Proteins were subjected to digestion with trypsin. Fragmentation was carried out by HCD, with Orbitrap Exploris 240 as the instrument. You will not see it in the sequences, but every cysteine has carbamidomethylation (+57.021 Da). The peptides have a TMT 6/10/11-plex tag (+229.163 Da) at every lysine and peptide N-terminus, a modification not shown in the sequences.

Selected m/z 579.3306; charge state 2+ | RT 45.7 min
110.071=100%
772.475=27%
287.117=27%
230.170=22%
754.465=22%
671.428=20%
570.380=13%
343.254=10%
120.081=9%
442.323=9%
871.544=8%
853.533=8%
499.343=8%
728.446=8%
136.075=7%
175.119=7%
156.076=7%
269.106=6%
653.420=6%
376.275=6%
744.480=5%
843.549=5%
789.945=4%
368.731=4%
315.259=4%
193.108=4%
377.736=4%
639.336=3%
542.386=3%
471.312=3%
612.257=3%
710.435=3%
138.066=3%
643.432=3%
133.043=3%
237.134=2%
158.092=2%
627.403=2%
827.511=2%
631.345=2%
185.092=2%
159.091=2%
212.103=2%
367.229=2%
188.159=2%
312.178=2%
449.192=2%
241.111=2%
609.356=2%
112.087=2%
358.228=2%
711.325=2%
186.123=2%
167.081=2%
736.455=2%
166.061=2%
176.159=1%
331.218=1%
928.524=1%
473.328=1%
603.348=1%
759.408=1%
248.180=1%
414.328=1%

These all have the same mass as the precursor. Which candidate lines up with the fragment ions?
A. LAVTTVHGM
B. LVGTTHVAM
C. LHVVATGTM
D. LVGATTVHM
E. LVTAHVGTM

Answer: D, LVGATTVHM. Per candidate, the matched b and y ions number 1 for A, 3 for B, 1 for C, 8 for D and 2 for E.

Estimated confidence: 0.99
Labelled peaks:
| m/z | ion |
|---|---|
| 287.117 | y2 |
| 343.254 | b1 |
| 442.323 | b2 |
| 499.343 | b3 |
| 570.380 | b4 |
| 671.428 | b5 |
| 772.475 | b6 |
| 871.544 | b7 |
| 269.106 | y2-H2O |
| 653.420 | b5-H2O |
| 754.465 | b6-H2O |
| 853.533 | b7-H2O |
| 315.259 | a1 |
| 414.328 | a2 |
| 542.386 | a4 |
| 643.432 | a5 |
| 744.480 | a6 |
| 843.549 | a7 |
| 237.134 | int VH |
| 110.071 | H immonium |
| 230.170 | cleaved tag |